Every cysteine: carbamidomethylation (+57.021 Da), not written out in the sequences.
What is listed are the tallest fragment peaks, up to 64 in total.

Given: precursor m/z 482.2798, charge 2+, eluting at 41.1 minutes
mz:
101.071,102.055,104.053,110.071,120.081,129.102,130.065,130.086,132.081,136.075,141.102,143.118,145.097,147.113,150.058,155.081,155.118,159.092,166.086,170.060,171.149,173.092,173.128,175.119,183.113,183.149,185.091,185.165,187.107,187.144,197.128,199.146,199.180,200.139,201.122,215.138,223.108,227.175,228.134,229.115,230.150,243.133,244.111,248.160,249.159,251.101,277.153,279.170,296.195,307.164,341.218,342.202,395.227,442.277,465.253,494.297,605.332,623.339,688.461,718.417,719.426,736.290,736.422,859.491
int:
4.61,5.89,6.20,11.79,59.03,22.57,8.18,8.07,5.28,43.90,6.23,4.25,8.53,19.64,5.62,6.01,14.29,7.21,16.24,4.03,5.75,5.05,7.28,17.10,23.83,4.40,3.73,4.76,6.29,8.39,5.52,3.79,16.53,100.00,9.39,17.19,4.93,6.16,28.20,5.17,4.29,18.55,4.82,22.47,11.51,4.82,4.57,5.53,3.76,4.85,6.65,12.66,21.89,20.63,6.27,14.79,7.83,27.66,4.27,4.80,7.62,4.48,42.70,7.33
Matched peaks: 147.113: y1 +K | 248.160: y2 +T | 395.227: y3 +F | 494.297: y4 +V | 623.339: y5 +E | 736.422: y6 +I | 228.134: b2 +NL | 341.218: b3 +I | 129.102: y1-H2O | 130.086: y1-NH3 | 230.150: y2-H2O | 605.332: y5-H2O | 718.417: y6-H2O | 200.139: a2 | 199.180: int. LI-CO | 215.138: int. IE-CO | 227.175: int. LI | 243.133: int. IE | 342.202: int. IEV | 102.055: imm. E | 120.081: imm. F
Ranking: {"NLIEVFTK": "very strong"}
Monoisotopic mass: 962.5437 Da | Precursor mass error: +1.4 ppm | Bond coverage: 6 of 7 | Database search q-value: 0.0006 | Species: Arabidopsis thaliana | Observed mass: 962.545 Da | Residues whose order the peaks leave open: N1-L2

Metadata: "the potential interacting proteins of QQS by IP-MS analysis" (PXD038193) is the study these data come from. Source species: Arabidopsis thaliana. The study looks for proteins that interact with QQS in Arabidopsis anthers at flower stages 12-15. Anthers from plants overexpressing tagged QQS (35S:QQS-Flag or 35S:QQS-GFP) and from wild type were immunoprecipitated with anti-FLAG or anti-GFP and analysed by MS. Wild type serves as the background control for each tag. The sample: material: anthers; time: flower stage 12-15; genotype: QQS overexpression (35S:QQS-Flag); extract: anti-FLAG immunoprecipitation. Proteolysis: trypsin. Mass spectrometer: LTQ. Fragmentation method: HCD.